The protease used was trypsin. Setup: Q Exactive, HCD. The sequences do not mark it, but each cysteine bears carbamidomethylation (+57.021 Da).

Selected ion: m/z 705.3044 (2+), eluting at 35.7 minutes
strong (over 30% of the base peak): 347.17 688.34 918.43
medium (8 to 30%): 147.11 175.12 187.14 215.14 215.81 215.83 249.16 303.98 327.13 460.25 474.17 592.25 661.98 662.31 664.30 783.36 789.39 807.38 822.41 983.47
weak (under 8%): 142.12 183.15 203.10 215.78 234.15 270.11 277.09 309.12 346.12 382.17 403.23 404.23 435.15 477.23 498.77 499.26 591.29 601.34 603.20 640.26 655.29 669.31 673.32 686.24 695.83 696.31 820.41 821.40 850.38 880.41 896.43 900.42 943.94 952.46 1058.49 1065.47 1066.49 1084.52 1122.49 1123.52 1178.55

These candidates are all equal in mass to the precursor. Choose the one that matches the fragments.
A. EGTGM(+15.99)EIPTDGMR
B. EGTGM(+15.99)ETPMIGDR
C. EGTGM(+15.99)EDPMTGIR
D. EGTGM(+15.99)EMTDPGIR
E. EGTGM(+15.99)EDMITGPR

Best fit: B

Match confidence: firm, 99%
Annotation:
175.12 → y1
270.11 → b3-H2O
277.09 → M(+15.99)E internal
327.13 → b4-H2O
347.17 → y3
435.15 → TGM(+15.99)E internal
460.25 → y4
474.17 → b5-H2O
591.29 → y5
688.34 → y6
789.39 → y7
900.42 → y8-H2O
918.43 → y8
1058.49 → y10-CH4SO
1065.47 → y9
1122.49 → y10